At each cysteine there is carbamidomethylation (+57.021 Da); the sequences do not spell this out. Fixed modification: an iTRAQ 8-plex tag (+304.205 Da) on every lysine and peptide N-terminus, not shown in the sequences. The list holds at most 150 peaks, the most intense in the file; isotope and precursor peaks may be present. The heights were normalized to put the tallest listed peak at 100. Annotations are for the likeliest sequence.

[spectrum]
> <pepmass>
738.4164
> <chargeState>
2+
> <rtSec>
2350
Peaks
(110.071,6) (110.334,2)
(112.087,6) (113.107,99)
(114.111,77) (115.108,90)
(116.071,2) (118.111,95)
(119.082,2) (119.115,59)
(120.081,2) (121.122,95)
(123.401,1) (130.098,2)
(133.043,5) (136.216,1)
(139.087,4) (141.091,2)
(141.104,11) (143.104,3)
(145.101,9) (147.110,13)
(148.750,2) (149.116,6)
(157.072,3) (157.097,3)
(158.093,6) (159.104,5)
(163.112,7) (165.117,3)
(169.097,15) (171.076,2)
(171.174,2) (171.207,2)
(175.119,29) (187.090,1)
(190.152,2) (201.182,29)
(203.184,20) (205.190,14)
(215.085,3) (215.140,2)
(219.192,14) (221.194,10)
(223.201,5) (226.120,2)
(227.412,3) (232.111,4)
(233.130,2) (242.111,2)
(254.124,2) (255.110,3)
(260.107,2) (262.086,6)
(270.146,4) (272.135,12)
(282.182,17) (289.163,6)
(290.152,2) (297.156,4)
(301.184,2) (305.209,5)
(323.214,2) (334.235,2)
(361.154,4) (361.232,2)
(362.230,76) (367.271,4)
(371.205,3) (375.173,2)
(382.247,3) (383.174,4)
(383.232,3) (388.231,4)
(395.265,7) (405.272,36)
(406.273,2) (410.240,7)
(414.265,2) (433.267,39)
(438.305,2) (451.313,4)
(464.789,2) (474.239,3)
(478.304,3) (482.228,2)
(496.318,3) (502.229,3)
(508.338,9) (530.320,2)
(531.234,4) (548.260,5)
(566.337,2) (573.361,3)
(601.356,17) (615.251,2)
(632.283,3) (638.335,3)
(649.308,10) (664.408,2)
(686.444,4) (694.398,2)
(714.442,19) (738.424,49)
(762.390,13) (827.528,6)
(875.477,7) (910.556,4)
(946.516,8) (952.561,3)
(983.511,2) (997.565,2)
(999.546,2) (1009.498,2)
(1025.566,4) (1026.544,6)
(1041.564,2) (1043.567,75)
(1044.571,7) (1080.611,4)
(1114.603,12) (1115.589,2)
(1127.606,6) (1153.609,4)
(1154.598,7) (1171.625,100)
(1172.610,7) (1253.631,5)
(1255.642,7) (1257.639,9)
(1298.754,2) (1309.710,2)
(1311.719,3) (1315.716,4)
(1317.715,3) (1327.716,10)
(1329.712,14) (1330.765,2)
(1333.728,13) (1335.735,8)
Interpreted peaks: 175.119 y1 +R; 289.163 y2 +N; 388.231 y3 +V; 548.260 y4 +C; 649.308 y5 +T; 762.390 y6 +L; 875.477 y7 +L; 946.516 y8 +A; 1043.567 y9 +P; 1114.603 y10 +A; 362.230 b1 +G; 433.267 b2 +A; 530.320 b3 +P; 601.356 b4 +A; 714.442 b5 +L; 827.528 b6 +L; 158.093 y1-17; 272.135 y2-17; 371.205 y3-17; 531.234 y4-17; 632.283 y5-17; 1025.566 y9-18; 1026.544 y9-17; 910.556 b7-18; 334.235 a1; 405.272 a2; 686.444 a5; 169.097 int(AP); 215.140 int(LT); 232.111 int(CV-28); 260.107 int(CV); 262.086 int(TC); 282.182 int(PAL); 361.154 int(TCV); 395.265 int(PALL); 474.239 int(LTCV); 112.087 Imm-R-17; 133.043 Imm-C(cam); 113.107 tag reporter; 114.111 tag reporter; 115.108 tag reporter; 118.111 tag reporter; 119.115 tag reporter; 121.122 tag reporter; 406.273 a2 isotope; 1044.571 y9 isotope
Top candidate: GAPALLTCVNR, confident, 99%
PTMs: only the fixed ones; Calculated mass: 1474.8233 Da; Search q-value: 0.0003; Neutral mass: 1474.818 Da

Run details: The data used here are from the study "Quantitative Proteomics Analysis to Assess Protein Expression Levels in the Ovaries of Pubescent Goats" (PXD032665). Species: Capra hircus. Conditions of this sample: strain: Anhui white goat; material: ovary; itraq mix: prepubertal and pubertal ovaries. Digested with trypsin. Analysis was carried out on Q Exactive HF.